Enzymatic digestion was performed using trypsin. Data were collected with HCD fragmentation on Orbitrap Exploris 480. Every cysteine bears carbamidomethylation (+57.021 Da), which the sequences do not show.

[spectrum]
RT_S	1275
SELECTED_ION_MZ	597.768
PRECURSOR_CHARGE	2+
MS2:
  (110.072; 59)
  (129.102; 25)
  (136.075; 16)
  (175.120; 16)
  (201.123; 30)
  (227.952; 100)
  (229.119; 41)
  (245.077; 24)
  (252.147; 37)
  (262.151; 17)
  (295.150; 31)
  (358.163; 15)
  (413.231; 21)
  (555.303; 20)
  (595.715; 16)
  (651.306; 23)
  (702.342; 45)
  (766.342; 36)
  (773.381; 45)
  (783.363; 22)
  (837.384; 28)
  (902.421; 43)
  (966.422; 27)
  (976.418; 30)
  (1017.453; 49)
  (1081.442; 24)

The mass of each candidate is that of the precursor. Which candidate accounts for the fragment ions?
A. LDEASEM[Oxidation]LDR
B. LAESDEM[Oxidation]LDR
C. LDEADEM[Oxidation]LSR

LDEADEM[Oxidation]LSR, candidate C. Compare the matched b and y ions: 7 for A, 2 for B and 9 for C.

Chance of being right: 0.99
Annotation:
y(9)-CH4SO: 1017.45
y(7)-CH4SO: 773.38
y(6)-CH4SO: 702.34
y(8)-CH4SO: 902.42
b(2): 229.12
y(6): 766.34
a(2): 201.12
y(7): 837.38
y(8): 966.42
y(9): 1081.44
y(5): 651.31
y(2): 262.15
y(1): 175.12
b(3): 358.16